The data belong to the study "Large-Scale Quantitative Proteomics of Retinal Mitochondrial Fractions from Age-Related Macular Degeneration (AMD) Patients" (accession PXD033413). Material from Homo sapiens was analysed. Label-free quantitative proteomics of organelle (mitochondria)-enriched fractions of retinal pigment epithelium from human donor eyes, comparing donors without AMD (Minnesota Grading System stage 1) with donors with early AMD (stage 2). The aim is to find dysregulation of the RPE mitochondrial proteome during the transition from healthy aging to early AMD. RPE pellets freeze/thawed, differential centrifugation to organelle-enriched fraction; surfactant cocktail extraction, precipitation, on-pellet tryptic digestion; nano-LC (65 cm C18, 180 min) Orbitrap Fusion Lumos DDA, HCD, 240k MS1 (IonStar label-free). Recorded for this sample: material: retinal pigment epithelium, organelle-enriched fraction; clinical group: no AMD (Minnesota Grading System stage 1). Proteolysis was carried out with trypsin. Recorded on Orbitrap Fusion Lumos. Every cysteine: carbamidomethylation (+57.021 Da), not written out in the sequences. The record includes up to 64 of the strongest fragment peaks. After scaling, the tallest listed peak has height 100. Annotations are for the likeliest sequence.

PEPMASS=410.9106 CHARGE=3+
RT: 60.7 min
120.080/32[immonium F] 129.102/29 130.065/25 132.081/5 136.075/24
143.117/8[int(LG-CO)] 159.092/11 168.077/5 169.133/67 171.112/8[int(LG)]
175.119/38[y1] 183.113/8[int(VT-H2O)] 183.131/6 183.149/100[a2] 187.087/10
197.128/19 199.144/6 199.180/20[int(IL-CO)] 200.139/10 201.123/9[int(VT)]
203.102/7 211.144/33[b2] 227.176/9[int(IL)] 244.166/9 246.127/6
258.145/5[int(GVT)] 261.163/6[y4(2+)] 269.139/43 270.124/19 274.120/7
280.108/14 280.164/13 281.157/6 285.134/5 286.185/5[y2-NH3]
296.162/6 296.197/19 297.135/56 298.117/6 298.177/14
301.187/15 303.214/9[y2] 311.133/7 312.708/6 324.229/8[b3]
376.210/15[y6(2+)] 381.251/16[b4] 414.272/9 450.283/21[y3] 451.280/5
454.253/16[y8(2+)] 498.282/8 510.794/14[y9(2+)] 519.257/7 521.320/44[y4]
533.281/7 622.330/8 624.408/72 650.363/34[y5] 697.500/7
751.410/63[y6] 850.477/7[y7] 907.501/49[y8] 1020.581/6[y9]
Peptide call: PILGVTEAFKR
How sure: 99%
Competing matches: -
Calculated monoisotopic mass: 1229.7132 Da | Share of listed intensity explained: 49% | Residues the ladder does not order: P1-I2